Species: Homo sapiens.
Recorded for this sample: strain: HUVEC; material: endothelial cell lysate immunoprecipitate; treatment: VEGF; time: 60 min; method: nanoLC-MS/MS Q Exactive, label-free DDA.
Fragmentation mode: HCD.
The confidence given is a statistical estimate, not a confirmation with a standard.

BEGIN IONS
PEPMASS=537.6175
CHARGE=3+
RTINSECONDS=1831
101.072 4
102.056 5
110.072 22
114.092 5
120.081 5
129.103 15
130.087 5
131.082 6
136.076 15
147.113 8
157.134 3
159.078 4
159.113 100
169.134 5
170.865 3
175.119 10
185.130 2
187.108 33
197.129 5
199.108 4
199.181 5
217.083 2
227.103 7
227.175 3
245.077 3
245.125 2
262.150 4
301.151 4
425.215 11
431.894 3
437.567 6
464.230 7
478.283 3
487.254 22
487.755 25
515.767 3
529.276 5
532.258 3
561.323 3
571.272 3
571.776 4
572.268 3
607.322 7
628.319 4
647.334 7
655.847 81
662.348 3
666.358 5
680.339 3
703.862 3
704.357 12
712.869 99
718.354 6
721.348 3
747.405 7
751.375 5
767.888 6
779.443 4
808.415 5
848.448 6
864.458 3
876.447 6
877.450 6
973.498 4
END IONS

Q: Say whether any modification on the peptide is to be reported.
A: Negative.

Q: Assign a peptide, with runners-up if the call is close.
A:
1. SVNPYRDLQIYSR | 0.99

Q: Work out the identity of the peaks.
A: immonium Q (101.072) | immonium Y (136.076) | a2 (159.113) | y1 (175.119) | b2 (187.108) | y2-NH3 (245.125) | y2 (262.150) | b3 (301.151) | y3 (425.215) | y10+++ (437.567) | y9++ (607.322) | y10-NH3++ (647.334) | y10++ (655.847) | y5 (666.358) | y11-H2O++ (703.862) | y11-NH3++ (704.357) | y11++ (712.869) | y6 (779.443) | y7-NH3 (877.450)